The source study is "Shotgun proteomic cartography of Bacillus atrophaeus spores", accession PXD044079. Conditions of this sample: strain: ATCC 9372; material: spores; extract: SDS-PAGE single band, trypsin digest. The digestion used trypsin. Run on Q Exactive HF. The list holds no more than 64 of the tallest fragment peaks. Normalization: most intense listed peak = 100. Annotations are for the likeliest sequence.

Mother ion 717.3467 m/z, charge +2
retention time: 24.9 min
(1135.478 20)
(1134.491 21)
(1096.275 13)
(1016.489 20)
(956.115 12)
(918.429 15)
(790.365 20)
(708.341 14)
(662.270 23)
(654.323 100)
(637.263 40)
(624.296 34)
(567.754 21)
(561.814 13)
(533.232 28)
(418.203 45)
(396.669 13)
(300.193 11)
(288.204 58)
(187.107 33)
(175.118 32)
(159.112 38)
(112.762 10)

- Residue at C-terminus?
  It is arginine (R).

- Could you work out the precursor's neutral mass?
  The calculation (m/z − 1.00728) × 2 returns 1432.679 Da.

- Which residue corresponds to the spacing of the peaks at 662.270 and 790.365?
  It works out to 128.095, which fits lysine (K) (residue mass 128.095).

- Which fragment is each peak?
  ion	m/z
y(1) +R	175.118
y(4) +GAD	418.203
y(5) +N(+0.98)	533.232
y(6) +E	662.270
y(7) +K	790.365
y(8) +Q	918.429
y(10) +SE	1134.491
y(10)++	567.754
y(11)++ +L	624.296
b(2) +SV	187.107
b(3) +L	300.193
b(9)	1016.489
a(2)	159.112
parent-H2O++	708.341

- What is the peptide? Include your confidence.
  SVLSEQKEN(+0.98)GADR (confidence 99%)